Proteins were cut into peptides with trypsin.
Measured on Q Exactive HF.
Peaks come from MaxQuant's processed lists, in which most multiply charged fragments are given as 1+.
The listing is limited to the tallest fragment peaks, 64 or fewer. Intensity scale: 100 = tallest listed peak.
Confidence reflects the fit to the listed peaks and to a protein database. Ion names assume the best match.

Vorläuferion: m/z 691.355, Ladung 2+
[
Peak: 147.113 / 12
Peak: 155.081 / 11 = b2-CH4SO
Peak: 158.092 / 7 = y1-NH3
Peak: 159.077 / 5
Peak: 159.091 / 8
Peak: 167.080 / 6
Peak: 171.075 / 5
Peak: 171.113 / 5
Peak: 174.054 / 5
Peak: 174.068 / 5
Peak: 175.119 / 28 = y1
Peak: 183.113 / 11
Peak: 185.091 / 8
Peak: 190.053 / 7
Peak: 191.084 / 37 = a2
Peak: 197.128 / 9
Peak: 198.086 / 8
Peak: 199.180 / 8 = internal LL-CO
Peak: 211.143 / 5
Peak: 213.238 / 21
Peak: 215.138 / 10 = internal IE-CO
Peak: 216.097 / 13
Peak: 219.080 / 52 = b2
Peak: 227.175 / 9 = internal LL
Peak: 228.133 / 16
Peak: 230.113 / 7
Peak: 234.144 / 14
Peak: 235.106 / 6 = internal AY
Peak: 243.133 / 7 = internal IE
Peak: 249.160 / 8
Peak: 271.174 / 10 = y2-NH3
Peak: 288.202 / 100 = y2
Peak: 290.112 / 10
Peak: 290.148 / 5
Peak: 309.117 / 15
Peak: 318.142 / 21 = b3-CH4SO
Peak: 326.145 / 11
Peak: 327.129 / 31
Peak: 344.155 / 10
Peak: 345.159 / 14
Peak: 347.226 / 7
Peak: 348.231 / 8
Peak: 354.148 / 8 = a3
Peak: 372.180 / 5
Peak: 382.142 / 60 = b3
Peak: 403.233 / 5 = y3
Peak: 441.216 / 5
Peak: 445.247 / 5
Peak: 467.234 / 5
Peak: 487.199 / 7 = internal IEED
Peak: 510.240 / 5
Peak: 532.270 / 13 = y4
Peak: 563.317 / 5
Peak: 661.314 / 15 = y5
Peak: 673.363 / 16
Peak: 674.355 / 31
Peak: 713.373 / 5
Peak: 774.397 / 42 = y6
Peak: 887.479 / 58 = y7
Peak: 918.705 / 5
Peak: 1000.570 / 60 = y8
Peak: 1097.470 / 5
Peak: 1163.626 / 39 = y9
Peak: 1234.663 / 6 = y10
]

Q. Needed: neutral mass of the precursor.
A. (m/z − 1.00728) × 2 = 1380.695 Da.

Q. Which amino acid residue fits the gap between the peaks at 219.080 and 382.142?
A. Gap: 163.062 | Match: tyrosine (Y) | Residue mass: 163.063

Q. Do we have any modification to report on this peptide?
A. Yes. Mods: oxidation on M1.

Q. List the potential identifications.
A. {"M(+15.99)AYLLIEEDIR": "99%"}

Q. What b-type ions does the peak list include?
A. b2 and b3.

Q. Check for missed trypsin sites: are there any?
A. None were missed.

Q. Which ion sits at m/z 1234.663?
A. That's y10 at m/z 1234.663, in other words the last 10 residues (AYLLIEEDIR), charge 1+.